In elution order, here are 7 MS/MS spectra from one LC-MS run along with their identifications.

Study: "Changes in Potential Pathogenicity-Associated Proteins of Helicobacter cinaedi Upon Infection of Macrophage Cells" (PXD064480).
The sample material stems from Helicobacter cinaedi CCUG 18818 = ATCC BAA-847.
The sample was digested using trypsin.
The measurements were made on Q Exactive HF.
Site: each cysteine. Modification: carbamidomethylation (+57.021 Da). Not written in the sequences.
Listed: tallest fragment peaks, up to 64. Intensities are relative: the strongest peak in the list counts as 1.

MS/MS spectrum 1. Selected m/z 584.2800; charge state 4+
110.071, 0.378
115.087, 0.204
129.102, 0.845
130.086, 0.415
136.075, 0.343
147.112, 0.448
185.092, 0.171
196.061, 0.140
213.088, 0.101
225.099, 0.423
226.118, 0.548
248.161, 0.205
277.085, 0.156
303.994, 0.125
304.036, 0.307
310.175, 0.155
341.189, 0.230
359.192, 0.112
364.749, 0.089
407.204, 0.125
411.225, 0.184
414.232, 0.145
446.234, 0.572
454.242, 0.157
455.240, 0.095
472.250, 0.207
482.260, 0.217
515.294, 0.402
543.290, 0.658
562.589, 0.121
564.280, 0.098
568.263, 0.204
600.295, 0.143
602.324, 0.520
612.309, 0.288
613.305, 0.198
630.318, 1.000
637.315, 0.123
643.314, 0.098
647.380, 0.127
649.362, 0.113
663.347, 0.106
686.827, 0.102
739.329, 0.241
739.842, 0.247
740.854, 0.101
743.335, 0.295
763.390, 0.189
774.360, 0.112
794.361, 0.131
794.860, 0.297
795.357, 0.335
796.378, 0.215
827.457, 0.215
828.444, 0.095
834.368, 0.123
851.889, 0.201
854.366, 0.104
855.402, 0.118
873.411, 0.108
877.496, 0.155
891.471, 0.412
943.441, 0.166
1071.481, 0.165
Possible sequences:
- RDISASPQYDKEAQCTATYK via the M+2 peak	near certain
Calculated mass: 2331.0801 Da | Observed mass: 2333.091 Da (M+2 peak) | Residues the ladder does not order: R1-S4, P7-Q8, Y9-D10, E12-Q14, C15-T16
Annotation: {"129.102": "y1-18", "130.086": "y1-17", "136.075": "imm. Y", "147.112": "y1", "310.175": "y2", "359.192": "ISAS internal", "411.225": "y3", "454.242": "b4-18", "472.250": "b4", "482.260": "y4", "515.294": "a5", "543.290": "b5", "568.263": "y14(3+)", "600.295": "y10(2+)", "602.324": "a6", "612.309": "b6-18", "630.318": "b6", "686.827": "b12-18(2+)", "739.329": "y12(2+)", "743.335": "y6", "794.361": "y13-18(2+)", "794.860": "y13-17(2+)", "795.357": "y13-17(2+) isotope", "851.889": "y14(2+)", "854.366": "y7-17", "1071.481": "y9"}

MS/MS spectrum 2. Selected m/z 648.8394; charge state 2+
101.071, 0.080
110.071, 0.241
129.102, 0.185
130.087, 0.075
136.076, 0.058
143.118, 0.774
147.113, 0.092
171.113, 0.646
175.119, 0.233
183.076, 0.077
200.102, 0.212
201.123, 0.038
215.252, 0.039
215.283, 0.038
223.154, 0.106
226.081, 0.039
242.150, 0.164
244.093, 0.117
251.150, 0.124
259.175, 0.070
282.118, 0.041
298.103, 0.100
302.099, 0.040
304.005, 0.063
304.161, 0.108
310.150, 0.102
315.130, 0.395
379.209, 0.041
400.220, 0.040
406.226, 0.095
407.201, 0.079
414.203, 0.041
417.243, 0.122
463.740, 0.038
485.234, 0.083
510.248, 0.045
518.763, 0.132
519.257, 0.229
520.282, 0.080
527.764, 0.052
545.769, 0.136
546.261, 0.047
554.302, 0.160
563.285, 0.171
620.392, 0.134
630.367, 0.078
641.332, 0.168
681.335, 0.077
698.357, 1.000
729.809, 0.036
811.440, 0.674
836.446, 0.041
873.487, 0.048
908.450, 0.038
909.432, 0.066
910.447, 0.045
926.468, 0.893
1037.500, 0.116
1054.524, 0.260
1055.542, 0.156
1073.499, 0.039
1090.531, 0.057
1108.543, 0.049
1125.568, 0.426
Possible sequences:
- AVAQDIGSHIER via the M+1 peak	near certain
Calculated mass: 1294.6630 Da | Observed mass: 1295.664 Da (M+1 peak) | Residues the ladder does not order: A1-V2
Annotation: {"101.071": "imm. Q", "110.071": "imm. H", "143.118": "a2", "171.113": "b2", "175.119": "y1", "200.102": "AQ internal", "223.154": "HI-28 internal", "242.150": "b3", "244.093": "QD internal", "251.150": "HI internal", "282.118": "GSH internal", "304.161": "y2", "315.130": "AQD internal", "400.220": "y3-17", "406.226": "y7(2+)", "417.243": "y3", "463.740": "y8(2+)", "485.234": "b5", "518.763": "y9-18(2+)", "519.257": "y9-17(2+)", "527.764": "y9(2+)", "554.302": "y4", "563.285": "y10(2+)", "641.332": "y5", "681.335": "y6-17", "698.357": "y6", "811.440": "y7", "908.450": "y8-18", "909.432": "y8-17", "926.468": "y8", "1037.500": "y9-17", "1054.524": "y9", "1108.543": "y10-17", "1125.568": "y10"}

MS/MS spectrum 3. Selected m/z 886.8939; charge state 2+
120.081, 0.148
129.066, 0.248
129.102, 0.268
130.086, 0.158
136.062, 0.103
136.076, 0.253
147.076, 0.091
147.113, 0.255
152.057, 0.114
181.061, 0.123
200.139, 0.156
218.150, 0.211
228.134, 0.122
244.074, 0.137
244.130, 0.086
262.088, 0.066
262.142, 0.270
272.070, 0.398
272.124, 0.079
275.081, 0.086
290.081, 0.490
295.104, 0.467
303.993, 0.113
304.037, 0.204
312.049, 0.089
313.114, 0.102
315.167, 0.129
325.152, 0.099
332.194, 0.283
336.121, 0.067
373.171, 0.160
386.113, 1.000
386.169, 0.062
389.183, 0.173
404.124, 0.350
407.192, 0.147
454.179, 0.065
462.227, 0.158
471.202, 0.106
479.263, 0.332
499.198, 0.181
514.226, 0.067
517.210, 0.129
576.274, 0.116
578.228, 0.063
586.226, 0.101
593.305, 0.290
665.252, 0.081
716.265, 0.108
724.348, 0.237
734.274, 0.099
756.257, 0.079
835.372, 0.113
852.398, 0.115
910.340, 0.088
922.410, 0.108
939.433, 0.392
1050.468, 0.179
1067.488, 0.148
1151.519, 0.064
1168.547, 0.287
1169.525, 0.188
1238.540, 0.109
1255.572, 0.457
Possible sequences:
- ECNLSTQSQMNFNAK via the M+1 peak	near certain
Calculated mass: 1770.7665 Da | Observed mass: 1771.773 Da (M+1 peak) | Residues the ladder does not order: E1-C2
Annotation: {"120.081": "imm. F", "129.102": "y1-18", "130.086": "y1-17", "147.113": "y1", "200.139": "y2-18", "218.150": "y2", "228.134": "NL internal", "262.088": "a2", "272.070": "b2-18", "275.081": "CN internal", "290.081": "b2", "315.167": "y3-17", "332.194": "y3", "386.113": "b3-18", "404.124": "b3", "479.263": "y4", "499.198": "b4-18", "517.210": "b4", "576.274": "y5-17", "586.226": "b5-18", "593.305": "y5", "724.348": "y6", "835.372": "y7-17", "852.398": "y7", "922.410": "y8-17", "939.433": "y8", "1050.468": "y9-17", "1067.488": "y9", "1151.519": "y10-17", "1168.547": "y10", "1238.540": "y11-17", "1255.572": "y11"}

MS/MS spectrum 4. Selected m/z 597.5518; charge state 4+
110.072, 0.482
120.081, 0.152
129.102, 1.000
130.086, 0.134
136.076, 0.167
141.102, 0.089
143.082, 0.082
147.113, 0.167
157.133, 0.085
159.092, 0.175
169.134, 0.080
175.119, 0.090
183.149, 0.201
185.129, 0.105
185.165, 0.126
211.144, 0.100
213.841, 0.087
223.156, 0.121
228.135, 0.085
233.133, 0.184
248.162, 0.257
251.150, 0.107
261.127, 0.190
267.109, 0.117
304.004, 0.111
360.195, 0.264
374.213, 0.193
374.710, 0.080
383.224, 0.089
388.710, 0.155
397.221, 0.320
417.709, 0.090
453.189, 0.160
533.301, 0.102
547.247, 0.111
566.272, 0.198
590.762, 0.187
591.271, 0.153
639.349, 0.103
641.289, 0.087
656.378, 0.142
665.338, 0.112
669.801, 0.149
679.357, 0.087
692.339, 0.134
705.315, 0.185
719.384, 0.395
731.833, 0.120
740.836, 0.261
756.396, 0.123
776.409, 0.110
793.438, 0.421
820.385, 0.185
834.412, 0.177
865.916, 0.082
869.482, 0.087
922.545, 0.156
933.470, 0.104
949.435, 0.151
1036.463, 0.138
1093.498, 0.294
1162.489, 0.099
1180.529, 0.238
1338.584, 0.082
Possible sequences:
- KVIWEHIAAGTSGSDDWRETK via the M+1 peak	near certain
Calculated mass: 2385.1713 Da | Observed mass: 2386.178 Da (M+1 peak) | Residues the ladder does not order: K1-E5, R18-E19
Annotation: {"110.072": "imm. H", "129.102": "y1-18", "130.086": "y1-17", "143.082": "AA internal", "147.113": "y1", "157.133": "IA-28 internal", "159.092": "imm. W", "185.129": "IA internal", "211.144": "b2-17", "223.156": "HI-28 internal", "248.162": "y2", "251.150": "HI internal", "267.109": "EH internal", "360.195": "y5(2+)", "388.710": "b6-17(2+)", "397.221": "b6(2+)", "417.709": "y6(2+)", "453.189": "WEH internal", "533.301": "y4", "547.247": "y9(2+)", "566.272": "IWEH internal", "590.762": "y10(2+)", "639.349": "b5-17", "641.289": "y11(2+)", "656.378": "b5", "669.801": "y12(2+)", "705.315": "y13(2+)", "719.384": "y5", "731.833": "y14-18(2+)", "740.836": "y14(2+)", "776.409": "b6-17", "793.438": "b6", "834.412": "y6", "865.916": "y16(2+)", "949.435": "y7", "1036.463": "y8", "1093.498": "y9", "1180.529": "y10", "1338.584": "y12"}

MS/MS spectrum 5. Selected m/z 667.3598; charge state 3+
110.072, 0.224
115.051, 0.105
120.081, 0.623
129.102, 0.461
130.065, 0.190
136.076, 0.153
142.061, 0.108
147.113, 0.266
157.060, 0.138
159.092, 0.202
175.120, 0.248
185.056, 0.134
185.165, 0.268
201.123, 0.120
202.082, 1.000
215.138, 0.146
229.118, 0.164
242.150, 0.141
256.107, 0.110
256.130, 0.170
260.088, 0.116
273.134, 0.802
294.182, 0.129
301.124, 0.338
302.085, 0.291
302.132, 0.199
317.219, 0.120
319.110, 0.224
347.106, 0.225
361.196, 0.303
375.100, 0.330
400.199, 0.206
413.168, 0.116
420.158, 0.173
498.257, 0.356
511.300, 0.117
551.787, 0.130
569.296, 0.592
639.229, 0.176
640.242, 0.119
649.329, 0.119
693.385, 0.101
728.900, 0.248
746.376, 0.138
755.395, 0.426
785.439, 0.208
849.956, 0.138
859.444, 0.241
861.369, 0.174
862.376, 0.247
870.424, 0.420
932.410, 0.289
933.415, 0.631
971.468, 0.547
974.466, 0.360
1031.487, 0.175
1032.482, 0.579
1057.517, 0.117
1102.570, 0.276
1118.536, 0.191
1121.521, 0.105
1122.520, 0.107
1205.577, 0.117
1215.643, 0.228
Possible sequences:
- SNVEIAAVLKDNAYGHGLK via the M+1 peak	near certain
Calculated mass: 1998.0534 Da | Observed mass: 1999.058 Da (M+1 peak) | Residues the ladder does not order: S1-N2, A7-V8, N12-Y14, G15-H16
Annotation: {"110.072": "imm. H", "129.102": "y1-18", "136.076": "imm. Y", "147.113": "y1", "185.056": "b2-17", "202.082": "b2", "242.150": "AAV internal", "317.219": "y3", "413.168": "b4-17", "511.300": "y5", "551.787": "y10(2+)", "693.385": "y13(2+)", "728.900": "y14(2+)", "785.439": "y15(2+)", "849.956": "y16(2+)", "859.444": "y8", "870.424": "b17(2+)", "974.466": "y9", "1102.570": "y10", "1215.643": "y11"}

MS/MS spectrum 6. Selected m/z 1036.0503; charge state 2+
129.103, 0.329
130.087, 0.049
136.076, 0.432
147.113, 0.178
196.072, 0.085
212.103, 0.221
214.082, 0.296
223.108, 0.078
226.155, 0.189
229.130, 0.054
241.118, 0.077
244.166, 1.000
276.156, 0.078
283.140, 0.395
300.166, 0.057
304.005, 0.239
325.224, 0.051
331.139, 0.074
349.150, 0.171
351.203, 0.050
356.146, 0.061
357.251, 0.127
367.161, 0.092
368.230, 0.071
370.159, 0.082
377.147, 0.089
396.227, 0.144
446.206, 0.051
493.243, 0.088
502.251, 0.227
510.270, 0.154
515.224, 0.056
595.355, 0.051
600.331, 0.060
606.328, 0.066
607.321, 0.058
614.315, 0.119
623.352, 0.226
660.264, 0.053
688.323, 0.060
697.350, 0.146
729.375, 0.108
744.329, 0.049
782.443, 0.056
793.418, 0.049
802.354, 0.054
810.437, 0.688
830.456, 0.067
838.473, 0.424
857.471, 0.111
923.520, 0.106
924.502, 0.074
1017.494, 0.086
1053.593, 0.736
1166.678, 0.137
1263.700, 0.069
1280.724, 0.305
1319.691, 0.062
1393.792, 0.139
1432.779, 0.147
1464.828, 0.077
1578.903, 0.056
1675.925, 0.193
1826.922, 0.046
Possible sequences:
- GSSYPNALNLPVKENELPK via the M+1 peak	near certain
Calculated mass: 2069.0793 Da | Observed mass: 2070.086 Da (M+1 peak) | Residues the ladder does not order: G1-Y4, P11-V12, N15-E16
Annotation: {"129.103": "y1-18", "130.087": "y1-17", "136.076": "imm. Y", "147.113": "y1", "212.103": "PN internal", "214.082": "b3-18", "226.155": "y2-18", "244.166": "y2", "283.140": "PNA internal", "325.224": "PVK internal", "357.251": "y3", "377.147": "b4-18", "396.227": "PNAL internal", "446.206": "YPNA internal", "510.270": "PNALN internal", "600.331": "y5", "623.352": "PNALNL internal", "660.264": "b7-17", "697.350": "PVKENE internal", "729.375": "y6", "838.473": "y15(2+)", "857.471": "y7", "1017.494": "b10", "1053.593": "y9", "1166.678": "y10", "1263.700": "y11-17", "1280.724": "y11", "1393.792": "y12", "1464.828": "y13", "1578.903": "y14", "1675.925": "y15", "1826.922": "b17"}

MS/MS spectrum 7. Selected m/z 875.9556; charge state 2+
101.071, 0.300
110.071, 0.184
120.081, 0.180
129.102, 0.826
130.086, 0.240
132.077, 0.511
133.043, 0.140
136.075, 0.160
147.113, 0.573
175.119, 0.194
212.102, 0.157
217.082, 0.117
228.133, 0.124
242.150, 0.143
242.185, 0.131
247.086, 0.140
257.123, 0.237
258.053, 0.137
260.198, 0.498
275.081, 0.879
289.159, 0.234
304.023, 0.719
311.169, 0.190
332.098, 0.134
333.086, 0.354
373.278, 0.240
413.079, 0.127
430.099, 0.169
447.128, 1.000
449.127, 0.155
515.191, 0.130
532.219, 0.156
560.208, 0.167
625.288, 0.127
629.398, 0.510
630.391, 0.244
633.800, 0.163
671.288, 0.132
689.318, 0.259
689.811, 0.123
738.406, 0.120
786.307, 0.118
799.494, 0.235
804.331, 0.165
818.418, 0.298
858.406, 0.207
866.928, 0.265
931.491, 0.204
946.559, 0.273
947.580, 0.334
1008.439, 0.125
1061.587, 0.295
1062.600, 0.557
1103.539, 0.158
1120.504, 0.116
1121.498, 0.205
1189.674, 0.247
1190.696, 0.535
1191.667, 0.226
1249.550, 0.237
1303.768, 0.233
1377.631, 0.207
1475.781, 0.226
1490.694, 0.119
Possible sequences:
- NCGDIKDFGIGAQILK via the M+2 peak	near certain
Calculated mass: 1747.8927 Da | Observed mass: 1749.897 Da (M+2 peak) | Residues the ladder does not order: N1-C2, G9-I10, G11-Q13
Annotation: {"101.071": "imm. Q", "120.081": "imm. F", "129.102": "y1-18", "130.086": "y1-17", "133.043": "imm. C(cam)", "147.113": "y1", "228.133": "GIG internal", "242.150": "IGA internal", "242.185": "y2-18", "247.086": "a2", "257.123": "GAQ internal", "258.053": "b2-17", "260.198": "y2", "275.081": "b2", "332.098": "b3", "333.086": "CGD internal", "373.278": "y3", "430.099": "b4-17", "447.128": "b4", "560.208": "b5", "629.398": "y6", "671.288": "b6-17", "786.307": "b7-17", "799.494": "y8", "946.559": "y9", "1061.587": "y10", "1120.504": "b10", "1121.498": "b10 isotope", "1189.674": "y11"}